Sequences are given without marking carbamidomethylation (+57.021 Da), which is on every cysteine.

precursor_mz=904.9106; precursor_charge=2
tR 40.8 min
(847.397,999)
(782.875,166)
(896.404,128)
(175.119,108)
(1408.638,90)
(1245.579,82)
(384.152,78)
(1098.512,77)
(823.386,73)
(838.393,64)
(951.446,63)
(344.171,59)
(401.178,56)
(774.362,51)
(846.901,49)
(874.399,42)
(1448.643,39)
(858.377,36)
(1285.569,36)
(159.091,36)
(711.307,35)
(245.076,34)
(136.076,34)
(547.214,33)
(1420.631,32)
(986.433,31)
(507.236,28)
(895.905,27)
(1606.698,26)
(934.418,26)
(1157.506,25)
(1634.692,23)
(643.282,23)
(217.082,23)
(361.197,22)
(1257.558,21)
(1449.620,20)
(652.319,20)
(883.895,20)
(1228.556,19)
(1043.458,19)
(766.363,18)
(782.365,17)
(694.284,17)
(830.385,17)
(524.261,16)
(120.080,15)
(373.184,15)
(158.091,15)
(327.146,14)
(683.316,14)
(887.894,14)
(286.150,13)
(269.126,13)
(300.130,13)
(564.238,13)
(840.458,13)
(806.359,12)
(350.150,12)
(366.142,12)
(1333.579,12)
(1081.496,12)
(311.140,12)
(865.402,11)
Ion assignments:
y1 +R: 175.119
y2 +W: 361.197
y3 +Y: 524.261
y4 +Q: 652.319
y5 +N: 766.363
y6 +G: 823.386
y7 +Q: 951.446
y8 +F: 1098.512
y9 +F: 1245.579
y10 +Y: 1408.638
y11(2+) +R: 782.875
y12(2+) +E: 847.397
b2 +DE: 245.076
b3 +R: 401.178
b4 +Y: 564.238
b5 +F: 711.307
b6 +F: 858.377
b7 +Q: 986.433
b8 +G: 1043.458
b9 +N: 1157.506
b10 +Q: 1285.569
b10(2+): 643.282
b12 +YW: 1634.692
y1-NH3: 158.091
y2-NH3: 344.171
y3-NH3: 507.236
y6-NH3: 806.359
y7-NH3: 934.418
y8-NH3: 1081.496
y9-NH3: 1228.556
y11-NH3(2+): 774.362
y12-H2O(2+): 838.393
b3-NH3: 384.152
b4-NH3: 547.214
b5-NH3: 694.284
a2: 217.082
a3: 373.184
a5: 683.316
a6: 830.385
a10: 1257.558
a12: 1606.698
precursor-H2O(2+): 895.905
precursor-NH3(2+): 896.404
internal ER: 286.150
internal QGN: 300.130
internal YF: 311.140
internal YW: 350.150
imm. F: 120.080
imm. Y: 136.076
imm. W: 159.091
Peptide matches:
1. DERYFFQGNQYWR - firm
PTMs: none
Chemical formula: C84H109N23O23
Calculated mass: 1807.8067 Da
Mass error: -0.0 ppm
Explained intensity: 90%
Bond coverage: 12 of 12
Measured neutral mass: 1807.807 Da
Order not shown by the fragments: none

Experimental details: Sample conditions: run type: standard. Fragmentation technique: HCD. No biological sample was used; the peptides were synthesised.